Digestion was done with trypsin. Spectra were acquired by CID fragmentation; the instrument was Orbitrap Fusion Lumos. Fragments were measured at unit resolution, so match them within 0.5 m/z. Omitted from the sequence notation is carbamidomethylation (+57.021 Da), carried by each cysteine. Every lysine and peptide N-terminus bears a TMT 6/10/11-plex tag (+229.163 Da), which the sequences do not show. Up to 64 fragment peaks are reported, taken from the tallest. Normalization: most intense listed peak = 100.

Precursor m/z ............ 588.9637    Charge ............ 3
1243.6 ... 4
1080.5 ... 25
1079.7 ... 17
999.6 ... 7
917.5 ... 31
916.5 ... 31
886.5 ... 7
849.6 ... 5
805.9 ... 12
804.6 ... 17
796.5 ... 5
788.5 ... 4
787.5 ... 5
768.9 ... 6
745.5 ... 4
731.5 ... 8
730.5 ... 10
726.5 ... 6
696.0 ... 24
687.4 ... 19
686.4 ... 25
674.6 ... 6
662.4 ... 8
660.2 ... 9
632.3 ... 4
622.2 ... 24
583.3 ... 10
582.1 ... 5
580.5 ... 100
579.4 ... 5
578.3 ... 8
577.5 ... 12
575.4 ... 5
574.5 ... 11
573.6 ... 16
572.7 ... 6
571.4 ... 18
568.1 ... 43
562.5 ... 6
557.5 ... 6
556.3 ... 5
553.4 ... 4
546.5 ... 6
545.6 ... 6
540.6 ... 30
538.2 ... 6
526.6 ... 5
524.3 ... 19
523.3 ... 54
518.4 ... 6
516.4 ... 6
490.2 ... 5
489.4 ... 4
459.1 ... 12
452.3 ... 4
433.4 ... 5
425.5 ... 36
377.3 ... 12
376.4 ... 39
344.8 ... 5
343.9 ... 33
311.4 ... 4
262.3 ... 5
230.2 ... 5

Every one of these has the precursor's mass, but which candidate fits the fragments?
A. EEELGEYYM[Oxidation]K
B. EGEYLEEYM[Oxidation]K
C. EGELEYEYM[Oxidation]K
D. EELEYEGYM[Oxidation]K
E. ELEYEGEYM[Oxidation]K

Answer: A

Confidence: very high
Interpreted peaks: y1 at 376.4 | y2 at 523.3 | y2++ at 262.3 | y3 at 686.4 | y3++ at 343.9 | y4 at 849.6 | y4++ at 425.5 | y6++ at 518.4 | b4 at 730.5 | b5 at 787.5 | b6 at 916.5 | b6++ at 459.1 | b7 at 1079.7 | b7++ at 540.6 | b8++ at 622.2 | p-H2O+++ at 583.3 | y1 isotope at 377.3 | y2 isotope at 524.3